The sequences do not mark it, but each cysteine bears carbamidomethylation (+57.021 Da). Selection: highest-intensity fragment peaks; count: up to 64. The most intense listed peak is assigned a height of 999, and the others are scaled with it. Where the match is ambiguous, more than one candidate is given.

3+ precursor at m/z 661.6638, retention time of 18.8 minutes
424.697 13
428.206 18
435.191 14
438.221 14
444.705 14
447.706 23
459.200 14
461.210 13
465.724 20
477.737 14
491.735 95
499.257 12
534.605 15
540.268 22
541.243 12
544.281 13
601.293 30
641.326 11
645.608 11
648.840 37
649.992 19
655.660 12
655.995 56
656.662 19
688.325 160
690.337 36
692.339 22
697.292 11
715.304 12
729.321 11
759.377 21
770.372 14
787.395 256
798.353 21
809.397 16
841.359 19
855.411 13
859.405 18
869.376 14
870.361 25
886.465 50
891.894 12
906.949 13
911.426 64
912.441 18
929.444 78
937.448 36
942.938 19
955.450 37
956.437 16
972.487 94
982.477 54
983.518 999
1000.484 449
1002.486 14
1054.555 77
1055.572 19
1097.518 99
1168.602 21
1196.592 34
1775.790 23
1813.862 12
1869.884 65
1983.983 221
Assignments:
int. GTYH	459.200
b9-H2O++	491.735
b10-H2O++	540.268
y4	601.293
precursor-H2O+++	655.660
precursor-NH3+++	655.995
y5	688.325
y6-NH3	770.372
y6	787.395
y7	886.465
y15++	906.949
b8-H2O	911.426
b8	929.444
a9	972.487
b9-H2O	982.477
y8	983.518
b9	1000.484
y9	1054.555
b10	1097.518
a11	1168.602
b11	1196.592
y16	1869.884
What it could be:
1) LGTYHQQTAPVVSYYQK, probability 99%
Modified residues: none; Theoretical neutral mass: 1981.9898 Da; Precursor error: -10.2 ppm; Explained intensity: 74%; Cleavages seen: 8 of 16; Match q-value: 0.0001; From protein: Adenylate kinase (ADK1, A0A9W4UA43); Position in protein: 287-303; Measured neutral mass: 1981.970 Da; Stretches of unproven order: T3-T8, Y14-K17

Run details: Biological source: Periconia digitata. The sample: strain: Y3 (CNCM I-4278); material: mycelium. The peptides result from digestion with trypsin. Spectra were acquired on timsTOF Pro.